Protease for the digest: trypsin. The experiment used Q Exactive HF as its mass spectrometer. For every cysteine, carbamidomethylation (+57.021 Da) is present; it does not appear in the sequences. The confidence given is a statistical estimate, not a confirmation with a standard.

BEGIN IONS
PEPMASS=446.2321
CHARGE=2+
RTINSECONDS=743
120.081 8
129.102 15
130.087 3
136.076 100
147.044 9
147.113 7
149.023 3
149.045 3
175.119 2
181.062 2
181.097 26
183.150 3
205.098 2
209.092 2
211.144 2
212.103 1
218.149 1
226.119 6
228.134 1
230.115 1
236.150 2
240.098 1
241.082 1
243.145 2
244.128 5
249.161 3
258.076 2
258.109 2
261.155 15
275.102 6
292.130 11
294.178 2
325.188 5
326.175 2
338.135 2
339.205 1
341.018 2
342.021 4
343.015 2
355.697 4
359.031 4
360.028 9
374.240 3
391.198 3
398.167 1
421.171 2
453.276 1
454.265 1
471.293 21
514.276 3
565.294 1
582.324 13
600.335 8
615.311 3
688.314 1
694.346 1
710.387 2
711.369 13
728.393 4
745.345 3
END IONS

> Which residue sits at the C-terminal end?
Lysine (K)

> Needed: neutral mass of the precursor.
890.450 Da = 2 × (m/z − 1.00728).

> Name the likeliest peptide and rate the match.
YQEPLNK (99%)

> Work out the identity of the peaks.
* 147.113 = y1
* 261.155 = y2
* 374.240 = y3
* 471.293 = y4
* 236.150 = y4 2+
* 600.335 = y5
* 728.393 = y6
* 292.130 = b2
* 421.171 = b3
* 745.345 = b6
* 129.102 = y1-H2O
* 130.087 = y1-NH3
* 243.145 = y2-H2O
* 244.128 = y2-NH3
* 454.265 = y4-NH3
* 582.324 = y5-H2O
* 710.387 = y6-H2O
* 711.369 = y6-NH3
* 355.697 = y6-H2O 2+
* 275.102 = b2-NH3
* 183.150 = internal PL-CO
* 211.144 = internal PL
* 228.134 = internal LN
* 230.115 = internal QE-CO
* 240.098 = internal QE-H2O
* 258.109 = internal QE
* 325.188 = internal PLN
* 136.076 = immonium Y

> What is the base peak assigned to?
That's immonium Y at m/z 136.076, in other words the immonium ion of tyrosine.

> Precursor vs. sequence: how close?
m/z calculated: 446.2322. Resulting error: -0.2 ppm.

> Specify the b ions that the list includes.
b2, b3 and b6.

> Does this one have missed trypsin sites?
None.